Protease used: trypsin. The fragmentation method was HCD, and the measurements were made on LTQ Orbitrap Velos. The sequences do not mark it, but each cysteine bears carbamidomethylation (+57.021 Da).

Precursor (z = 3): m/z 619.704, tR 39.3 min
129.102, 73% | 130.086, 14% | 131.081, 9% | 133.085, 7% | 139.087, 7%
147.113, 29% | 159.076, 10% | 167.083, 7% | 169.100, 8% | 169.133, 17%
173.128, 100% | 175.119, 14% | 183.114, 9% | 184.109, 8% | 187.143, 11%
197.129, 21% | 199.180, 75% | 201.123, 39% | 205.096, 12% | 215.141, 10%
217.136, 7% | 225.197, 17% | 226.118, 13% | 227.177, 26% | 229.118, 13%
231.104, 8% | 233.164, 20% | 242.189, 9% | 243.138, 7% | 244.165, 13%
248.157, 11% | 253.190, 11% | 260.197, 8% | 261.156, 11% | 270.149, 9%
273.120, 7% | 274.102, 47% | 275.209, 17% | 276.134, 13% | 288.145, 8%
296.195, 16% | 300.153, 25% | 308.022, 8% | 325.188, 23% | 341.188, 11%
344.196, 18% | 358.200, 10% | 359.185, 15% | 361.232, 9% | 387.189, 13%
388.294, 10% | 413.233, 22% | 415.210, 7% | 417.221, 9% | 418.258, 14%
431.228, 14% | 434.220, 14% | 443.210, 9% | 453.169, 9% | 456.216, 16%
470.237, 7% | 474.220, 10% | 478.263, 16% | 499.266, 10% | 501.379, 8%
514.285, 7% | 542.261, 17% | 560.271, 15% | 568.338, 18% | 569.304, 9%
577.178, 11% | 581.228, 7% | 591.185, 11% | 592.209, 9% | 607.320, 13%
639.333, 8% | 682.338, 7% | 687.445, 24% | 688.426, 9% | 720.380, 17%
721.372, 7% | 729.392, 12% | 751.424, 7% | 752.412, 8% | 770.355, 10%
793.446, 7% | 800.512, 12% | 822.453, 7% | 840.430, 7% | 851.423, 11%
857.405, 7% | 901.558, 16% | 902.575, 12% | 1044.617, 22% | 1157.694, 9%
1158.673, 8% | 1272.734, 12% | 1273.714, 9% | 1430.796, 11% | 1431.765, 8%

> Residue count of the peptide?
17 residues.

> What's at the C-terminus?
The residue is lysine (K).

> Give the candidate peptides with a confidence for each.
ILSISADIE(+14.02)TIGEILKK (confidence 90%)

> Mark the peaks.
[(147.113, "y1"), (275.209, "y2"), (388.294, "y3"), (501.379, "y4"), (687.445, "y6"), (800.512, "y7"), (901.558, "y8"), (1044.617, "y9"), (1157.694, "y10"), (1272.734, "y11"), (1430.796, "y13"), (227.177, "b2"), (129.102, "y1-H2O"), (130.086, "y1-NH3"), (296.195, "b3-H2O"), (199.180, "a2"), (274.102, "internal-SAD"), (300.153, "internal-ADI"), (387.189, "internal-ISAD"), (443.210, "internal-ADIE(+14.02)")]

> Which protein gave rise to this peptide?
Heterogeneous nuclear ribonucleoprotein K (Hnrnpk, P61979), residues 87 to 103.

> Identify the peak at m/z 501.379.
The peak at m/z 501.379 comes from y4, that is, the last 4 residues (ILKK), charge 1+.

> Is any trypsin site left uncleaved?
The number of missed sites is 1: after K16.